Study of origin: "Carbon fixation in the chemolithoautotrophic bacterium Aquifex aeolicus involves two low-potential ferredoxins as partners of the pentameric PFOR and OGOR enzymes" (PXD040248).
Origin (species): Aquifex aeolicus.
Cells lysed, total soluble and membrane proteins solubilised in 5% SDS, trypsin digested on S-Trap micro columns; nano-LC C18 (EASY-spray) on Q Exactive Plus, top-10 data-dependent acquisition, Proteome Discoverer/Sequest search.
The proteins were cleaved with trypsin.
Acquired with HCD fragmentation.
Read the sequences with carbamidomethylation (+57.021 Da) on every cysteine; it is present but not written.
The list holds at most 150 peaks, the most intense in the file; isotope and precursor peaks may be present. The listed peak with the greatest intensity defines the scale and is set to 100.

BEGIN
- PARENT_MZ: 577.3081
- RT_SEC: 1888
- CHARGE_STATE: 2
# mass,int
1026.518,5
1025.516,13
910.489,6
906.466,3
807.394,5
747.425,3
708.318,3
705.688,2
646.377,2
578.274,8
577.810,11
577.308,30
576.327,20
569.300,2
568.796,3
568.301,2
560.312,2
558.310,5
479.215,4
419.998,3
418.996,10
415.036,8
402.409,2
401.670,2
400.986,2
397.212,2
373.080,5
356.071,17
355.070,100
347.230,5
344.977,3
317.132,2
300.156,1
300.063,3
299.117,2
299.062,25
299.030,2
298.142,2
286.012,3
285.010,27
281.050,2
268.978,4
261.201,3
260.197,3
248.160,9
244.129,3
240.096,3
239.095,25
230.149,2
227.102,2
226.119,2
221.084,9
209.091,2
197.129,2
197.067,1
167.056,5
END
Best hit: KDYTEAVVTK
Reliability: high
Not ruled out: none found
Calculated mass: 1152.6027 Da
Error: -0.9 ppm
Explained intensity: 26%
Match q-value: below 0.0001
Protein: Uncharacterized RNA methyltransferase aq_257 (aq_257, O66617)
Species: Aquifex aeolicus
Observed mass: 1152.602 Da
Identified fragments: b2-H2O at 226.12 | b2-NH3 at 227.10 | y2-H2O at 230.15 | b2 at 244.13 | y2 at 248.16 | y3 at 347.23 | p-H2O++ at 568.30 | p-NH3++ at 568.80 | p-NH3++ 13C at 569.30 | p++ at 577.31 | p++ 13C at 577.81 | y6 at 646.38 | b6 at 708.32 | y7 at 747.43 | b7 at 807.39 | b8 at 906.47 | y8 at 910.49 | y9 at 1025.52 | y9 13C at 1026.52